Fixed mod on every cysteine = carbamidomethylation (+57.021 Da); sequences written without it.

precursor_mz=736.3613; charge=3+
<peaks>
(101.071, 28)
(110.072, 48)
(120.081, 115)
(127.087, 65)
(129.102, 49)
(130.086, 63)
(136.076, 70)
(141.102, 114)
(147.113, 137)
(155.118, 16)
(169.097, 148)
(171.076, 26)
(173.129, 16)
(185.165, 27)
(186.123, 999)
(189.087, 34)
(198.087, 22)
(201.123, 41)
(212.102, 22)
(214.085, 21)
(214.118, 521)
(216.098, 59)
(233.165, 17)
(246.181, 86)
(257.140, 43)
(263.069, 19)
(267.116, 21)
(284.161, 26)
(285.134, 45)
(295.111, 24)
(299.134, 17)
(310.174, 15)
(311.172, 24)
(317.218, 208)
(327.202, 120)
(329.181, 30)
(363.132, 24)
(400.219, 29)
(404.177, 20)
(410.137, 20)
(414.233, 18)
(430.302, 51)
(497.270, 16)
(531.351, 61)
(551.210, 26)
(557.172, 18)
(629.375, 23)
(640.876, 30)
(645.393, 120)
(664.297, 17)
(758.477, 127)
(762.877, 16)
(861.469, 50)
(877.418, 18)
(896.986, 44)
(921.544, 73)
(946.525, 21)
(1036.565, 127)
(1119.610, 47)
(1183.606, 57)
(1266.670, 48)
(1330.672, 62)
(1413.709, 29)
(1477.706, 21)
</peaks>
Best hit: NVISTSQM[Oxidation]FM[Oxidation]DYLNTIAVK, probability 0.99
Mods: oxidation on M8 and oxidation on M10; Precursor error: -1.3 ppm; Bond coverage: 15 of 18; Precursor neutral mass: 2206.062 Da; Order taken from the database: N1-V2, T5-Q7
Ion assignments:
186.12: a2+
214.12: b2+
317.22: y3+
147.11: y1+
1036.57: y9+
758.48: y7+
645.39: y6+
327.20: b3+
120.08: immonium F
246.18: y2+
921.54: y8+
136.08: immonium Y
130.09: y1-NH3+
1330.67: y11+
531.35: y5+
216.10: internal SQ
1183.61: y10+
430.30: y4+
129.10: y1-H2O+
1266.67: y11-CH4SO+
1119.61: y10-CH4SO+
201.12: internal IS
189.09: internal ST
329.18: internal LNT
400.22: internal NTIA
1413.71: y12-CH4SO+
101.07: immonium Q
171.08: internal ST-H2O
295.11: internal M[Oxidation]F
363.13: internal SQM[Oxidation]
311.17: internal LNT-H2O
198.09: internal SQ-H2O
1477.71: y12+
267.12: internal M[Oxidation]F-CO
404.18: internal STSQ
410.14: internal FM[Oxidation]D
263.07: internal M[Oxidation]D
414.23: b4+
557.17: internal M[Oxidation]FM[Oxidation]D
173.13: internal IS-CO
497.27: b5-H2O+
310.17: b3-NH3+

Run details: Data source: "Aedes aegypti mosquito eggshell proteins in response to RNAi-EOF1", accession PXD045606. Derived from Aedes aegypti aegypti. Experimental condition: material: eggshell from mature ovarian follicles; extract: 6 M guanidine hydrochloride extraction, gel band; time: 4 days after blood meal. Proteolysis: trypsin. Spectra from Q Exactive Plus.